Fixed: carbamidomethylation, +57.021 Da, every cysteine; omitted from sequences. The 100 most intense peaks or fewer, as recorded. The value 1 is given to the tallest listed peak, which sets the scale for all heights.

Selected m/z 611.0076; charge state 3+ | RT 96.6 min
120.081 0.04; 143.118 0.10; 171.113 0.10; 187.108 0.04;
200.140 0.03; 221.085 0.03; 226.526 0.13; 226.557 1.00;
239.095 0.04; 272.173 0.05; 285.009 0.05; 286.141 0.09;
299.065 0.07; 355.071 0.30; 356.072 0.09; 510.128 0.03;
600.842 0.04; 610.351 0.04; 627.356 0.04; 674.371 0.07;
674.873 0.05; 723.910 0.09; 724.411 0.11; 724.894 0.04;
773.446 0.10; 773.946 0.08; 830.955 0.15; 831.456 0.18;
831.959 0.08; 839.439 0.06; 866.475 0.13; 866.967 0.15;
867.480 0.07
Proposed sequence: VADVVFILIPDQVQPR with a sodium ion in place of a proton (+21.982 Da); the site is not settled, 90%
Observed mass: 1830.001 Da
Annotated peaks: immonium F (120.081), a2 (143.118), b2 (171.113), y2 (272.173), b3 (286.141), y10 2+ (600.842), y5 (627.356), y11 2+ (674.371), y11 2+ isotope (674.873), y12 2+ (723.910), y12 2+ isotope (724.411), y13 2+ (773.446), y13 2+ isotope (773.946), y14 2+ (830.955), y14 2+ isotope (831.456), y14 2+ 2nd isotope (831.959), y15 2+ (866.475)

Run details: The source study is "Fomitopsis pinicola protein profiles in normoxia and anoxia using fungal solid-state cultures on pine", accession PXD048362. The material is from Fomitopsis pinicola. Protease used: trypsin. MS used: Orbitrap Exploris 480.